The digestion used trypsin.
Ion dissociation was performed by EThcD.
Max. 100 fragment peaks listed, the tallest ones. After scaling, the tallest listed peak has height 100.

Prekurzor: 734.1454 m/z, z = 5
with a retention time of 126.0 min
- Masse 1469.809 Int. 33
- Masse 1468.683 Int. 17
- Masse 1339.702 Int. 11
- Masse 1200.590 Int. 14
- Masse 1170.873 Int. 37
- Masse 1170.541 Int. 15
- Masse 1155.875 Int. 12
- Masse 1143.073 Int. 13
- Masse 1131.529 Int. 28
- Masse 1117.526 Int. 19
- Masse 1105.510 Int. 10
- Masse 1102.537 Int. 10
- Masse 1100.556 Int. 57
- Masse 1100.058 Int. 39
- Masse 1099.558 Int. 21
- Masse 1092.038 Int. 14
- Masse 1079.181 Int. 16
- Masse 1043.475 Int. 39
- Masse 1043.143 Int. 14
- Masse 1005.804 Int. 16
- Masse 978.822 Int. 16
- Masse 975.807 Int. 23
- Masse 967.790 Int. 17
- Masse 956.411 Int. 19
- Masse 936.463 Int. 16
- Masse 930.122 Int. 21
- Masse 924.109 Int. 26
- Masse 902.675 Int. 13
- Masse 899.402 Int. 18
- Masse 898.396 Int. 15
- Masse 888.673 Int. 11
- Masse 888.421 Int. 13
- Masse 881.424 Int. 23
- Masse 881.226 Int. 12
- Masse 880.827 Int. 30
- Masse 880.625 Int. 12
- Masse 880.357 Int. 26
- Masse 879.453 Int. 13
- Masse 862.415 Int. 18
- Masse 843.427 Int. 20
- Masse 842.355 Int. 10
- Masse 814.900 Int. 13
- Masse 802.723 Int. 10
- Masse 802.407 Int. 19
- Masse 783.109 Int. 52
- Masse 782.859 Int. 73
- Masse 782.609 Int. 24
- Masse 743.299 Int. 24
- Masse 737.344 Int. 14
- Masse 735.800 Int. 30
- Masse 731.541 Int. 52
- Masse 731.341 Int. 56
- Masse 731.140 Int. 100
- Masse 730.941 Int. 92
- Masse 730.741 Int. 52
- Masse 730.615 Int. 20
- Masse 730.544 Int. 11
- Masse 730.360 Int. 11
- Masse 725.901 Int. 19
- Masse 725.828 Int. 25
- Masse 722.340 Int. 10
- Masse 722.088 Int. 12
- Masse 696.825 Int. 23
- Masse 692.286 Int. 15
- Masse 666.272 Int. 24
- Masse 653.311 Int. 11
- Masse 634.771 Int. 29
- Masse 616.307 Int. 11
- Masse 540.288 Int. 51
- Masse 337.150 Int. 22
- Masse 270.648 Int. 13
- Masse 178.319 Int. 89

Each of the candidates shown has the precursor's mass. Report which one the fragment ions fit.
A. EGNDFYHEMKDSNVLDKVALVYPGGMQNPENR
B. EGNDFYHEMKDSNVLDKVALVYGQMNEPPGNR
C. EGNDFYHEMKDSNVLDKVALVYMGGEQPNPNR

Answer B: EGNDFYHEMKDSNVLDKVALVYGQMNEPPGNR.

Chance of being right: 99%
Annotation: y5 at 540.288, y5++ at 270.648, z6 at 653.311, z8 +MN at 898.396, z15++ at 814.900, z17++ +DK at 936.463, z20++ +NVL at 1099.558, z21++ +S at 1143.073, z22++ +D at 1200.590, z23+++ +K at 843.427, z25+++ +EM at 930.122, z26+++ +H at 975.807, z28+++ +FY at 1079.181, z29+++ +D at 1117.526, b27+++ at 1043.143, c6 at 743.299, c7 +H at 880.357, c10++ +EMK at 634.771, c11++ +D at 692.286, c12++ +S at 735.800, c14++ +NV at 842.355, c16++ +LD at 956.411, c19++ +KVA at 1105.510, c19+++ at 737.344, c22+++ +LVY at 862.415, c23+++ +G at 881.424, c24+++ +Q at 924.109, c25+++ +M at 967.790, c26+++ +N at 1005.804, c31+++ at 1170.541, z8+H at 899.402, p-H2O^5 at 730.544, p-NH3^5 at 730.741, p-NH3^5 isotope at 730.941, p-NH3^5 2nd isotope at 731.140, p-NH3^5 3rd isotope at 731.341, b27+++ isotope at 1043.475, z20++ isotope at 1100.058, z20++ 2nd isotope at 1100.556, c31+++ isotope at 1170.873
Apparently also in the isolation window: NYPLQSVDDVFNG [z=2] - y3 at 337.150, b5 at 616.307, y6 at 666.272, b7 at 802.407, b10 at 1131.529